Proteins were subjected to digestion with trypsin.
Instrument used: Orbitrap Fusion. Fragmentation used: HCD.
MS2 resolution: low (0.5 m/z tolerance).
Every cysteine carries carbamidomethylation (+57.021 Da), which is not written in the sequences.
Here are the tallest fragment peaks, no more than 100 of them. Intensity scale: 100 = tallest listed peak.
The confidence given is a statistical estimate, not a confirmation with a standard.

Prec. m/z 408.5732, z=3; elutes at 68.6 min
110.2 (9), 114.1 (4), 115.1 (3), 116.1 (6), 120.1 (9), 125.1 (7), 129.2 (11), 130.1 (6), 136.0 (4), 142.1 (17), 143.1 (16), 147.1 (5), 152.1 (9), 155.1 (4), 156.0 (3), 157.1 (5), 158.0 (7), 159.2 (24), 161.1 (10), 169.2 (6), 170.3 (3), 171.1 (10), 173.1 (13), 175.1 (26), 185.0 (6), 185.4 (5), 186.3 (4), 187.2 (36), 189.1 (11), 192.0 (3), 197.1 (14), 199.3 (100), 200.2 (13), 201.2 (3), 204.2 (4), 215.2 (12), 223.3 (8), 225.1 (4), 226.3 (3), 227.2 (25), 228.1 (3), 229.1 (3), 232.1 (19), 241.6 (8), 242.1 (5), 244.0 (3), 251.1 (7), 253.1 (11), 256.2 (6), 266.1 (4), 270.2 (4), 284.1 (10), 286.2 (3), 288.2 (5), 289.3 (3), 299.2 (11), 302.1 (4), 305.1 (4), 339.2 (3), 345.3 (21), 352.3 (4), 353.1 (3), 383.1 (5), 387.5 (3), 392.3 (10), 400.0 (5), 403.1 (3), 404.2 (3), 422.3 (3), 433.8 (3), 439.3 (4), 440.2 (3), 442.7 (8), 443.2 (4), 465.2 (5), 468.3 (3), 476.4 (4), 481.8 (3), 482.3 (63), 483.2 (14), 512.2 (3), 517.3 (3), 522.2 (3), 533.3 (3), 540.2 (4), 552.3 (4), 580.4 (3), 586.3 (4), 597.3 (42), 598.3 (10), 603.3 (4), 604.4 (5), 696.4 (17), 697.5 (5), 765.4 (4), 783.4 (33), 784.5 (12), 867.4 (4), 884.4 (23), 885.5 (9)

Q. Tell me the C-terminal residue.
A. Residue: arginine (R).

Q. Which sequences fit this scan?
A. LILTSVDHLGR (0.99)

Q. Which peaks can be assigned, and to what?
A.
y1 +R 175.1
y2 +G 232.1
y3 +L 345.3
y3(2+) 173.1
y4 +H 482.3
y5 +D 597.3
y5(2+) 299.2
y6 +V 696.4
y7 +S 783.4
y7(2+) 392.3
y8 +T 884.4
y8(2+) 442.7
b2 +LI 227.2
y2-NH3 215.2
a2 199.3
imm H 110.2
y4 iso1 483.2
y5 iso1 598.3
y6 iso1 697.5
y7 iso1 784.5
y8 iso1 885.5

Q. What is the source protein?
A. UTP--glucose-1-phosphate uridylyltransferase (AB1Y20_008093, A0AB34IVV8), residues 61 to 71.

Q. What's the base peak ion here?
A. m/z 199.3 = a2; the first 2 residues (LI), charge 1+, minus CO.